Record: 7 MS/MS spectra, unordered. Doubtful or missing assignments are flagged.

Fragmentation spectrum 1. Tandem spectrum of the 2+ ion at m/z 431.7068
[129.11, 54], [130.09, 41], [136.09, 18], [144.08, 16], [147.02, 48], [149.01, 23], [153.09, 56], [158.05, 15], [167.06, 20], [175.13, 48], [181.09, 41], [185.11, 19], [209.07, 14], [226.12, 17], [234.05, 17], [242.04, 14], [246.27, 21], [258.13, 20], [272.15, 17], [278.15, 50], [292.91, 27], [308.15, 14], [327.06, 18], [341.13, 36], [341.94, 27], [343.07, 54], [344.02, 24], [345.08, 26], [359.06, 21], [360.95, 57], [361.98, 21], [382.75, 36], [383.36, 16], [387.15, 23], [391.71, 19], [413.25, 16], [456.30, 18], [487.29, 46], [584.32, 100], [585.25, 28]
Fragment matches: y1-H2O at 129.11, y1 at 147.02, b2-H3PO4 at 181.09, y2 at 246.27, b3-H3PO4 at 278.15, y6 2+ at 292.91, y7 2+ at 341.13, p-H3PO4 2+ at 382.75, y5 at 487.29, y6 at 584.32, y6 iso1 at 585.25
Best match: T[Phospho]PPPGSVK
Conf.: 0.95
Close rivals: T[Phospho]PPKDPK - 0.05
Another sequence also explains some of the peaks.
Theoretical neutral mass: 861.3997 Da | Precursor mass error: -0.8 ppm | Neutral mass: 861.399 Da

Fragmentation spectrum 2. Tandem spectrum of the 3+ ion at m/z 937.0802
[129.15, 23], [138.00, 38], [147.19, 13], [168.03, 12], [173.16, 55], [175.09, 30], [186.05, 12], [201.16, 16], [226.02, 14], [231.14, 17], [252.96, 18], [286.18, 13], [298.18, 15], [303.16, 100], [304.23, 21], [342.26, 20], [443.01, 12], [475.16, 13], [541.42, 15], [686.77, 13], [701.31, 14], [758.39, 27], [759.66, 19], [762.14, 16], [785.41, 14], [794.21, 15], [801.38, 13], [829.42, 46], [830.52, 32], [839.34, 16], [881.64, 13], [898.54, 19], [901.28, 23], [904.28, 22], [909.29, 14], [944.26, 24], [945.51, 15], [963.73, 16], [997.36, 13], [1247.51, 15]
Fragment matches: -
Best match: unidentified
Neutral mass: 2808.219 Da

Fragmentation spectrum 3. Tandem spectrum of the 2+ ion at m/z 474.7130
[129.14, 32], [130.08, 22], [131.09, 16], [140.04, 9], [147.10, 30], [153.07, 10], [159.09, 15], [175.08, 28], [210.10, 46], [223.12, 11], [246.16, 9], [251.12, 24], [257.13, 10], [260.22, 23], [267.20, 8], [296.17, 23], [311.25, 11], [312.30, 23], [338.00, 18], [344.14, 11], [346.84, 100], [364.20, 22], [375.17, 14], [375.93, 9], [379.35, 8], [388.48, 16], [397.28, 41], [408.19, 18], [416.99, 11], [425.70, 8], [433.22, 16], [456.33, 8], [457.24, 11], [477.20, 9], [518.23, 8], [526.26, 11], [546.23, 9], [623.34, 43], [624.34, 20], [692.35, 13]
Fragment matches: y1-H2O at 129.14, y1 at 147.10, b2 at 159.09, y2 at 260.22, b6-H3PO4 2+ at 296.17, y5 2+ at 312.30, y6-H3PO4 2+ at 346.84, y3-H2O at 379.35, y3 at 397.28, p-H3PO4 2+ at 425.70, y4 at 526.26, y5 at 623.34, y5 iso1 at 624.34, y6-H3PO4 at 692.35
Best match: GTS[Phospho]PEHLK
Conf.: 0.99
Theoretical neutral mass: 947.4114 Da | Precursor mass error: +0.1 ppm | Neutral mass: 947.411 Da

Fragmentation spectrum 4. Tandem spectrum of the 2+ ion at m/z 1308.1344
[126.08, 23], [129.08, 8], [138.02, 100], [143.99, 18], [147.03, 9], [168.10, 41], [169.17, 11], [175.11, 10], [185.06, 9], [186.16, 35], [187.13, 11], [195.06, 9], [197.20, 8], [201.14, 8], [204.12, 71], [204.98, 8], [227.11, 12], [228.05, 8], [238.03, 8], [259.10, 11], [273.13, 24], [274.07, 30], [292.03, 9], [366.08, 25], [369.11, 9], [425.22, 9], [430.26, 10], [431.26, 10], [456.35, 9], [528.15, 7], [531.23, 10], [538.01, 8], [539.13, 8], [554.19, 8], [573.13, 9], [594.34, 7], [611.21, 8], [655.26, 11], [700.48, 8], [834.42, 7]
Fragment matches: -
Best match: not identified
Neutral mass: 2614.254 Da

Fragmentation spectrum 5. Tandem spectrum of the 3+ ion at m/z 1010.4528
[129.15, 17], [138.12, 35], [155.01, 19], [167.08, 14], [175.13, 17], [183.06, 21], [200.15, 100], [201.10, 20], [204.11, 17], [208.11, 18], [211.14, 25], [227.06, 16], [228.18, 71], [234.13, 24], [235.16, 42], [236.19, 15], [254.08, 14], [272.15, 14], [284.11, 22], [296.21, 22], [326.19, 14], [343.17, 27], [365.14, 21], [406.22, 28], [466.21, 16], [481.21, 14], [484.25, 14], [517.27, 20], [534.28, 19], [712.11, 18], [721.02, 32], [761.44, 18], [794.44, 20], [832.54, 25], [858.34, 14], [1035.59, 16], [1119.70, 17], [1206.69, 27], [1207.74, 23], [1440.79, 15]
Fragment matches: -
Best match: unassigned
Neutral mass: 3028.337 Da

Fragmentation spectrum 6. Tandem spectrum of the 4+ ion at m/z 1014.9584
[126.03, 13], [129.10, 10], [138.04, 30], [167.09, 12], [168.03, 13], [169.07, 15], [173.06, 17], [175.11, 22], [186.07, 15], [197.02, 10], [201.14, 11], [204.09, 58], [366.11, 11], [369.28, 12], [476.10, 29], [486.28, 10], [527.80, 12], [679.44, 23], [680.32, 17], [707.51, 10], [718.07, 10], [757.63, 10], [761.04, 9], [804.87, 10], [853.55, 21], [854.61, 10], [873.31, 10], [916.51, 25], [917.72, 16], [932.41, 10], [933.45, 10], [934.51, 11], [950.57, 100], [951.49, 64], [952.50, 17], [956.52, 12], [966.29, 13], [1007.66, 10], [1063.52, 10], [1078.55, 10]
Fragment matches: -
Best match: not identified
Neutral mass: 4055.804 Da

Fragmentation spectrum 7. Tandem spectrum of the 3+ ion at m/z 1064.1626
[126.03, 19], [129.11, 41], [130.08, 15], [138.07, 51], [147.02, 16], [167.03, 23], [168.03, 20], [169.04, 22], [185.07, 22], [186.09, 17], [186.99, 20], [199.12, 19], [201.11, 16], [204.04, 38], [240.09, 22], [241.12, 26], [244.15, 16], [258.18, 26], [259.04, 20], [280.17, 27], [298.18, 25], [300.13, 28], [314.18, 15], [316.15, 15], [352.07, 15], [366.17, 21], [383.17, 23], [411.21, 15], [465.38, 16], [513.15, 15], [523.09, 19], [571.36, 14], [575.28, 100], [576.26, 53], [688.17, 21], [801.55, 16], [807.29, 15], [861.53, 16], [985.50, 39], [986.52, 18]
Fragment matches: -
Best match: unassigned
Neutral mass: 3189.466 Da

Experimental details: Source organism: Mus musculus. Acquired on Orbitrap Fusion Lumos. Fragments were measured at unit resolution, so match them within 0.5 m/z.